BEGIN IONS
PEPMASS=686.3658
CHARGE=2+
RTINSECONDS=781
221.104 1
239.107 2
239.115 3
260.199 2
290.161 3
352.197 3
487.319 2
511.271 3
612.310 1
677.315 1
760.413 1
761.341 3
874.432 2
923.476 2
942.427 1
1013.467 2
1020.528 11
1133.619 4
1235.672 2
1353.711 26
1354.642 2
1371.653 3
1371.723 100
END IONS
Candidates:
1. HTLPYGTDGAVIK, near certain, 99%
Modified residues: none; Theoretical neutral mass: 1370.7194 Da; Precursor error: -1.7 ppm; Share of listed intensity explained: 74%; Bond coverage: 8 of 12; Protein: DNA ligase (ligA, B2UL69); Protein's organism: Akkermansia muciniphila; Precursor neutral mass: 1370.717 Da
Ion assignments: {"y2": 260.199, "y5": 487.319, "y8": 760.413, "y9": 923.476, "y10": 1020.528, "y11": 1133.619, "b2": 239.115, "b3": 352.197, "b5": 612.310, "b9": 942.427, "b10": 1013.467, "b2-18": 221.104, "parent": 1371.723}

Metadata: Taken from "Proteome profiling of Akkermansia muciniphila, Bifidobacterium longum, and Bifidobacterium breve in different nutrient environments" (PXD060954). The sample under study is from Akkermansia muciniphila ATCC BAA-835. Sample details: strain: ATCC BAA-835; treatment: monoculture; medium: BHI base medium; material: cell pellet; time: 24 h. Enzymatic digestion was performed using trypsin. Data were collected on timsTOF Pro.